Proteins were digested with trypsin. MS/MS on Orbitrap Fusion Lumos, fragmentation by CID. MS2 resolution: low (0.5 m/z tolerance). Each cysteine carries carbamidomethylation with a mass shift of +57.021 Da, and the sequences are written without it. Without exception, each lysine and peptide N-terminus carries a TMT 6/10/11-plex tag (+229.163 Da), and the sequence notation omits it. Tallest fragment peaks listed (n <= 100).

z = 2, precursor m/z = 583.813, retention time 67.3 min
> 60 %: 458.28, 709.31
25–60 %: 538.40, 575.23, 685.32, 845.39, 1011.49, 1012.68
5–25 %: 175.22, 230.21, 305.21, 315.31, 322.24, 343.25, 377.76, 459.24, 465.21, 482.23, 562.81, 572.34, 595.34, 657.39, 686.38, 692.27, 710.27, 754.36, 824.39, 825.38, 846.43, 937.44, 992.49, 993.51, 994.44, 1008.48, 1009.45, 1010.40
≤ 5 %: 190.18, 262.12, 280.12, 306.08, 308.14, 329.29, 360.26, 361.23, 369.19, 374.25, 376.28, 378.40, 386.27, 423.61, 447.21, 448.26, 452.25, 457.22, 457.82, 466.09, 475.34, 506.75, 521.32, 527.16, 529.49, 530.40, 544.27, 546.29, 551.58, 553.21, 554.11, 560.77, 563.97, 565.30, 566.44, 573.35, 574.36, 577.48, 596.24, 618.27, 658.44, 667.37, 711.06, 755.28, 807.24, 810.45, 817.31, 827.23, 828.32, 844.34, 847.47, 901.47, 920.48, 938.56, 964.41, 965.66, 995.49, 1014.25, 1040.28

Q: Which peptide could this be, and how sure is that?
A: {"LDNICFR": 0.99}

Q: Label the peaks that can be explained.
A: 458.28 -> b2, 709.31 -> y5, 845.39 -> b5, 575.23 -> prec-H2O²⁺, 685.32 -> b4, 710.27 -> y5 M+1, 572.34 -> b3, 824.39 -> y6, 992.49 -> b6, 343.25 -> b1, 465.21 -> y3-NH3, 846.43 -> b5 M+1, 305.21 -> y2-NH3, 459.24 -> b2 M+1, 657.39 -> a4, 686.38 -> b4 M+1, 482.23 -> y3, 322.24 -> y2, 175.22 -> y1, 692.27 -> y5-NH3, 315.31 -> a1, 825.38 -> y6 M+1, 993.51 -> b6 M+1, 595.34 -> y4, 573.35 -> b3 M+1, 466.09 -> y3-NH3 M+1, 596.24 -> y4 M+1

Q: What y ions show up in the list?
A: y1, y2, y3, y4, y5 and y6.

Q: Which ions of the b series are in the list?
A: b1, b2, b3, b4, b5 and b6.

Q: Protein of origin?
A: 30S ribosomal protein S4 (rps4, B1X5C0), residues 93 to 99.

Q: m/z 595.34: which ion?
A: You are looking at y4 at m/z 595.34, which corresponds to the last 4 residues (ICFR), charge 1+.